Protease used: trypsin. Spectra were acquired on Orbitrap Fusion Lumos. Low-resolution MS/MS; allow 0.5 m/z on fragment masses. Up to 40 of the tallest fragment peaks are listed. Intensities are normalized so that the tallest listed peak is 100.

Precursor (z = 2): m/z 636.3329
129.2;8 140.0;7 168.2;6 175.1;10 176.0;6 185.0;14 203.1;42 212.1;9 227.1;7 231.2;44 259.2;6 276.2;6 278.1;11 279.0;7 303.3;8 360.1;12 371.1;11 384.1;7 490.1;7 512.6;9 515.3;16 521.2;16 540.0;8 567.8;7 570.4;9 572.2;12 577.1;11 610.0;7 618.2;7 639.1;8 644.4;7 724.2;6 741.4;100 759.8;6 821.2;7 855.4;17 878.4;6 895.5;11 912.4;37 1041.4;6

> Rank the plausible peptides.
  TEEGNPEVLKR, firm

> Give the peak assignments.
y1+ (175.1); y2+ (303.3); y4+ (515.3); y5+ (644.4); y6+ (741.4); y6++ (371.1); y7+ (855.4); y8+ (912.4); y9+ (1041.4); y9++ (521.2); b2+ (231.2); b3+ (360.1); y8-NH3+ (895.5); a2+ (203.1)

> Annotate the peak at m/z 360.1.
Identity of m/z 360.1: b3+ - the first 3 residues (TEE), charge 1+.